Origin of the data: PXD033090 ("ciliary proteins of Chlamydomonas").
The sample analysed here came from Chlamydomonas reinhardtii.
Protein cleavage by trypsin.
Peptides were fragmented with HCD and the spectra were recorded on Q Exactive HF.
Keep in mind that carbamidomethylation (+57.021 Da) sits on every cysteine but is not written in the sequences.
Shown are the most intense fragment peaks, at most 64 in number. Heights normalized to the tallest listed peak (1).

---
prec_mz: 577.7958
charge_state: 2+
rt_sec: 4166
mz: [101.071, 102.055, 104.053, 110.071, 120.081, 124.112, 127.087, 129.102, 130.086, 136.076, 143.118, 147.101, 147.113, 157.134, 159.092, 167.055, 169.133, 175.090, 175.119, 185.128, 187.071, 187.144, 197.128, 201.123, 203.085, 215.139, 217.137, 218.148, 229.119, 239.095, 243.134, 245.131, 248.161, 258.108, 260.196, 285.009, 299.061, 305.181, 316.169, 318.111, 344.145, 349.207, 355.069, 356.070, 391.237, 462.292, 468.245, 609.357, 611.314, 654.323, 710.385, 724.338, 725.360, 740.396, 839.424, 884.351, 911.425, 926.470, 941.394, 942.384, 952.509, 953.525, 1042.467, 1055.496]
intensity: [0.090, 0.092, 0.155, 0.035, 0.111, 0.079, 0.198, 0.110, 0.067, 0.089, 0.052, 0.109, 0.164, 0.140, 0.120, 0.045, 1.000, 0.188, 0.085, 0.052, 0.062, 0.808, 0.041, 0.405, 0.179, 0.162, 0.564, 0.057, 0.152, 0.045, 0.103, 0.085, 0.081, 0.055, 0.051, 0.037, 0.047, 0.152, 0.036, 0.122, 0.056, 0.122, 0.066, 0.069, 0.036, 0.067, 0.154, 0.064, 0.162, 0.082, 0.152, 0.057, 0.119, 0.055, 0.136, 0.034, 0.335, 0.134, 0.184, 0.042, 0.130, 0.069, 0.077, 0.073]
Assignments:
147.113 → y1
248.161 → y2
349.207 → y3
462.292 → y4
609.357 → y5
305.181 → y5^2
740.396 → y6
926.470 → y8
1055.496 → y9
229.119 → b2
344.145 → b3
129.102 → y1-18
130.086 → y1-17
201.123 → a2
318.111 → int(DAM)
102.055 → E immonium
104.053 → M immonium
120.081 → F immonium
Call: VEDAMFLTTK [near certain]
Mods: none
Monoisotopic mass: 1153.5689 Da
Mass error: +7.0 ppm
Matched intensity: 25%
Backbone bonds with an ion: 9 of 9
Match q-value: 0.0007
Protein's organism: Chlamydomonas reinhardtii
Neutral mass: 1153.577 Da
Residues whose order the peaks leave open: none
Likely interfering peptide: LMGEAWYSAK (2+, m/z 578.28): y2 218.148, b2 245.131, y4 468.245, y5 654.323, y6 725.360, y8 911.425, y9 1042.467